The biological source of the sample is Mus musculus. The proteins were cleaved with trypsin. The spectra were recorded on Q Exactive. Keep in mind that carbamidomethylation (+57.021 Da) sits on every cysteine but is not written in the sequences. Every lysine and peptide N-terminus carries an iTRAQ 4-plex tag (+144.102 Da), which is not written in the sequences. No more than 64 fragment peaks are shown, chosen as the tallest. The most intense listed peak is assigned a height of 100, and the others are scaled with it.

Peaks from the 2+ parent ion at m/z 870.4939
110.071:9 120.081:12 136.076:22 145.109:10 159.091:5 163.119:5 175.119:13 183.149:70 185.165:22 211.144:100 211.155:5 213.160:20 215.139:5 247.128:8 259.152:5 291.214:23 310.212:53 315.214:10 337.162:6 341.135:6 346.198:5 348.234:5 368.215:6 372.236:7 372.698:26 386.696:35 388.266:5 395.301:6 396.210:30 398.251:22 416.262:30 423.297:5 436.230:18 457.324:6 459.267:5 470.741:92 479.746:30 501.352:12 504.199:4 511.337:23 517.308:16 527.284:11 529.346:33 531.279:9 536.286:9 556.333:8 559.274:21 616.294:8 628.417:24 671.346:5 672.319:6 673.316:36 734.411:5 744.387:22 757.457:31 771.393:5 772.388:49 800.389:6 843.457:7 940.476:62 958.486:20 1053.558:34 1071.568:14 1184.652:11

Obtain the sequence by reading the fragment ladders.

The precursor appears at m/z 870.4939 with charge 2+; its neutral mass is 1738.973 Da.

y-ion ladder, read starting at the C-terminus, from H2O plus a proton (19.018):
y2 247.128: +228.110 = a gap (could be D + L/I, or E + V, or M + P, in either order)
y3 346.198: +99.070 = V
y5 556.333: +210.135 = a gap (could be L/I + P, in either order)
Step from the last y ion to MH+: 1183.65 = an unread stretch

b series, N-terminal end first, starting from the mass of a proton (1.007):
b1 259.152: +258.145 = N with the terminal +144.10
b2 396.210: +137.058 = H
b3 559.274: +163.064 = Y
b4 616.294: +57.020 = G
b5 673.316: +57.022 = G
b6 772.388: +99.072 = V
b(n) 958.486: +186.098 = a gap (could be W, or S + V, in either order)
b(n) 1071.568: +113.082 = L/I
b(n) 1184.652: +113.084 = L/I

Partial sequence: NHYGGV(186.098 Da)LL(210.135 Da)V(228.110 Da). Read L as L or I.

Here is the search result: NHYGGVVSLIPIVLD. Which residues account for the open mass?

Gap 186.098 -> VS (186.100)
Gap 210.135 -> PI (210.137)
Gap 228.110 -> LD (228.111)
Total: 1738.974 Da calculated, 1738.973 Da from the precursor.

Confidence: very high
Peak assignments: y2 247.128 | y3 346.198 | y5 556.333 | b1 259.152 | b2 396.210 | b3 559.274 | b4 616.294 | b5 673.316 | b6 772.388 | b7^2 436.230 | b8 958.486 | b8^2 479.746 | b9 1071.568 | b9^2 536.286 | b10 1184.652 | b8-H2O 940.476 | b8-H2O^2 470.741 | b9-H2O 1053.558 | b9-H2O^2 527.284 | a2 368.215 | a3 531.279 | a6 744.387 | internal IP-CO 183.149 | internal IV-CO 185.165 | internal IP 211.144 | internal IV 213.160 | internal PIV 310.212 | internal IPIV 423.297 | immonium H 110.071 | immonium Y 136.076 | whole tag 145.109